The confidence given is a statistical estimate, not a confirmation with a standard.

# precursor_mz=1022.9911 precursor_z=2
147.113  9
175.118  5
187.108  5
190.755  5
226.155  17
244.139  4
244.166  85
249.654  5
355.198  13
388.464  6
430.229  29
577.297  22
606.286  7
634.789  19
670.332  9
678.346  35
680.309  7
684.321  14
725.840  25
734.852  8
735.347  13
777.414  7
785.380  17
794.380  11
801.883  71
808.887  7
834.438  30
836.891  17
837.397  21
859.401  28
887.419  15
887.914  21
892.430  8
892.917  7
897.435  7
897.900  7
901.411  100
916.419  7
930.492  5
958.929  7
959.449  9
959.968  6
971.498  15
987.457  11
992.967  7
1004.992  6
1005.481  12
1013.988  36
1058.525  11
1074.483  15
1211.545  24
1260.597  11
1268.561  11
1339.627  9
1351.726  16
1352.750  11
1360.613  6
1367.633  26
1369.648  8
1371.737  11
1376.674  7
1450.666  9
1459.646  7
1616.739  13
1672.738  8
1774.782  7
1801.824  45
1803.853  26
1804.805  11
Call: VIDDARDMASHGVTFGEPK, probability 99%
PTMs: none
Molecular formula: C87H137N25O30S
Error: -0.4 ppm
Explained intensity: 71%
Observed mass: 2043.968 Da
Peak labels: 147.113 y_1 | 244.166 y_2 | 430.229 y_4 | 577.297 y_5 | 678.346 y_6 | 777.414 y_7 | 834.438 y_8 | 971.498 y_9 | 1058.525 y_10 | 1260.597 y_12 | 801.883 y_15^2+ | 859.401 y_16^2+ | 785.380 b_7 | 916.419 b_8 | 987.457 b_9 | 1074.483 b_10 | 1211.545 b_11 | 1268.561 b_12 | 634.789 b_12^2+ | 1367.633 b_13 | 684.321 b_13^2+ | 734.852 b_14^2+ | 836.891 b_16^2+ | 1801.824 b_17 | 901.411 b_17^2+ | 226.155 y_2-H2O | 355.198 y_3-H2O | 1450.666 b_14-H2O | 725.840 b_14-H2O^2+ | 1013.988 p-H2O^2+ | 735.347 b_14^2+ 13C | 837.397 b_16^2+ 13C

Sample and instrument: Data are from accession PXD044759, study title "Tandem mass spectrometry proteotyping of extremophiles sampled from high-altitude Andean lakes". Sample details: organism: unclassified Chromatiaceae bacterium; strain: isolate SS13; material: cells. Cleaved with trypsin. MS instrument: Q Exactive HF.